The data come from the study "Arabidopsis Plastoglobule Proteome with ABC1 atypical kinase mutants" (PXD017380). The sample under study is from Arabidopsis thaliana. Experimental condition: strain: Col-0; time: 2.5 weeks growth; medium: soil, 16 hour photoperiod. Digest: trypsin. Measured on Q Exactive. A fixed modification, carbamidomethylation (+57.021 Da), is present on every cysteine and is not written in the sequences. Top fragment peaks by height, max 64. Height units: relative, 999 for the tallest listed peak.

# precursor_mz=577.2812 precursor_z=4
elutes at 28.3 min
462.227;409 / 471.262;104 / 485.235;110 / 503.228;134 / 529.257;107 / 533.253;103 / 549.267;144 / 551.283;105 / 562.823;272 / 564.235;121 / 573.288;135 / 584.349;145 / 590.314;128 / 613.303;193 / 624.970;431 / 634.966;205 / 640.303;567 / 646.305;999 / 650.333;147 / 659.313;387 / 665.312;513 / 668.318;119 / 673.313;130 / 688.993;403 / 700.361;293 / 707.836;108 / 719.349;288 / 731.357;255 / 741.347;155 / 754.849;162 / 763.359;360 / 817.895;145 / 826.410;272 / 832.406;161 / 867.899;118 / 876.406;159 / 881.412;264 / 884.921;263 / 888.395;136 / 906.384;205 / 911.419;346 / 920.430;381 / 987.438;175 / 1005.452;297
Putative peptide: IQAGPADKPM[+15.9949]IYVEYKGEEK, carrying an aluminium ion in place of three protons (+23.958 Da) at an undetermined site - 85% / IQAGPADKP[+15.9949]MIYVEYKGEEK plus an aluminium ion in place of three protons (+23.958 Da), site not determined - 5%
The site of the modification is ambiguous.
Precursor neutral mass: 2305.096 Da
Peak identities, taking the likeliest candidate: 462.23 y(4); 590.31 y(5); 906.38 y(7); 1005.45 y(8); 503.23 y(8)(2+); 763.36 y(12)(2+); 884.92 y(14)(2+); 920.43 y(15)(2+); 646.31 y(16)(3+); 665.31 y(17)(3+); 688.99 y(18)(3+); 573.29 y(5)-NH3; 987.44 y(8)-H2O; 754.85 y(12)-NH3(2+); 876.41 y(14)-NH3(2+); 911.42 y(15)-H2O(2+)